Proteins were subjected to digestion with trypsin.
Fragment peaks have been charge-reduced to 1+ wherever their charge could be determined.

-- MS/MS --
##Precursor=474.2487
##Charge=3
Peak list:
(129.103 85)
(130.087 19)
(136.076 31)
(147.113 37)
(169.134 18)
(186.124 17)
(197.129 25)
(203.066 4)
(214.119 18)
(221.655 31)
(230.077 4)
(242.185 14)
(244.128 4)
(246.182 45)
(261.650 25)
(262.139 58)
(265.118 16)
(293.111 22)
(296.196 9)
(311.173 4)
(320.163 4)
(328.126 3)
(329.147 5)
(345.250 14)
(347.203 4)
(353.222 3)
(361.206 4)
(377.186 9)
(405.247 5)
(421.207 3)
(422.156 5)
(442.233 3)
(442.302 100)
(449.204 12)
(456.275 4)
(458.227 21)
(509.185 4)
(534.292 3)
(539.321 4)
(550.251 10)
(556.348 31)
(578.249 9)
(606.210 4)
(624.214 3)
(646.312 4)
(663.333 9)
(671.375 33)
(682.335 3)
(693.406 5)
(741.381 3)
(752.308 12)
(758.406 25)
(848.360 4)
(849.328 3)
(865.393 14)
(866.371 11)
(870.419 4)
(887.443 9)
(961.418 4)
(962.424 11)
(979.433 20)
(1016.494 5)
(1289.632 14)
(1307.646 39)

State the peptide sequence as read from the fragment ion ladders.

Since the precursor at m/z 474.2487 has charge 3+, its neutral mass is 1419.724 Da.

Here is the y series, read from the C-terminus and starting from water plus a proton (19.018):
y1 147.113: +128.095 = K
y2 246.182: +99.069 = V
y3 345.250: +99.068 = V
y4 442.302: +97.052 = P
y5 556.348: +114.046 = N
y6 671.375: +115.027 = D
y7 758.406: +87.031 = S
y8 887.443: +129.037 = E
y9 1016.494: +129.051 = E
y11 1307.646: +291.152 = a gap that fits K + Y (order open)
Gap between the last y ion and the whole peptide (MH+): 113.09 = L/I

b series, N-terminal residue first, counted from a proton (1.007):
b2 242.185: +241.178 = a gap that fits K + L/I (order open)
b3 405.247: +163.062 = Y
b4 534.292: +129.045 = E
b5 663.333: +129.041 = E
b7 865.393: +202.060 = a gap that fits A + M, or D + S (order open)
b8 979.433: +114.040 = N

Given the precursor mass, the b ion at 242.185 and the y ion at 1307.646 break bonds that are 128.09 apart: K

Assigned peptide IKYEESDNPVVK, theoretical mass 1419.725 Da. The masses do not tell L from I, so that choice is not read from the ladders.

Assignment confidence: near certain
Fragment matches:
147.113 → y1
246.182 → y2
345.250 → y3
442.302 → y4
221.655 → y4++
556.348 → y5
671.375 → y6
758.406 → y7
887.443 → y8
1016.494 → y9
1307.646 → y11
242.185 → b2
405.247 → b3
534.292 → b4
663.333 → b5
865.393 → b7
979.433 → b8
129.103 → y1-H2O
130.087 → y1-NH3
539.321 → y5-NH3
741.381 → y7-NH3
870.419 → y8-NH3
1289.632 → y11-H2O
646.312 → b5-NH3
848.360 → b7-NH3
961.418 → b8-H2O
962.424 → b8-NH3
169.134 → PV-CO internal
197.129 → PV internal
203.066 → SD internal
230.077 → DN internal
265.118 → YE-CO internal
293.111 → YE internal
296.196 → PVV internal
311.173 → NPV internal
421.207 → KYE internal
422.156 → YEE internal
509.185 → YEES internal
550.251 → KYEE internal
136.076 → imm(Y)